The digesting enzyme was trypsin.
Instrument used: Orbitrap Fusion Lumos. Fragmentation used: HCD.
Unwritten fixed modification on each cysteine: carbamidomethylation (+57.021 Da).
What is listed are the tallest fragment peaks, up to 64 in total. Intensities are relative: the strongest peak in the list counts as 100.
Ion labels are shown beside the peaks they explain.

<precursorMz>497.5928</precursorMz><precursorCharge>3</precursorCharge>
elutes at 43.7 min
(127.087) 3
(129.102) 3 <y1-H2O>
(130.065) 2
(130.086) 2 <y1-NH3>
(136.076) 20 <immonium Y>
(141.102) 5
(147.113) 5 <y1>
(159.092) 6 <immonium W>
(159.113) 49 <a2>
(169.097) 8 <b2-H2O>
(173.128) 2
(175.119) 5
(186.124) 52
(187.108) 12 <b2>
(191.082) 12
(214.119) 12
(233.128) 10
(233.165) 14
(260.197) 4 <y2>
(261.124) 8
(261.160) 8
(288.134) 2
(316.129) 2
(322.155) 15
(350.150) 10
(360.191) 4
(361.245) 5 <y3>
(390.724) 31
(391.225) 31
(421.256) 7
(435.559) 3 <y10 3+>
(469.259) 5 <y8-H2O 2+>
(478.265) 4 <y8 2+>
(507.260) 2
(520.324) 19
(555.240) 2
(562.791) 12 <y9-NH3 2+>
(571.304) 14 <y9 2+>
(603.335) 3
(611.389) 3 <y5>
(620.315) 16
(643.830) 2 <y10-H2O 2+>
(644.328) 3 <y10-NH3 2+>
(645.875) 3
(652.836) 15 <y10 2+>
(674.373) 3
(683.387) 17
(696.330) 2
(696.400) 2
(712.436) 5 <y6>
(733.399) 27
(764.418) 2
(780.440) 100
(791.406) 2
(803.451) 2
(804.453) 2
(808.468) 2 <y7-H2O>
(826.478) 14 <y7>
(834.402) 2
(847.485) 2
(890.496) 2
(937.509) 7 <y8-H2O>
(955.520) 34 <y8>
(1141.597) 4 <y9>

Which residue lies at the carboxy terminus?
Lysine, i.e. K.

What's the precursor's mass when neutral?
1489.757 Da, obtained as 3 × (m/z − 1.00728).

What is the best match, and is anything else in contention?
1) SVYWENTLHTLK [99%]
Likely also present: NVPYVFVR/2 at m/z 497.28, with y1 175.119 | b2 214.119 | y3 421.256 | y4 520.324 | y5 683.387 | y6 780.440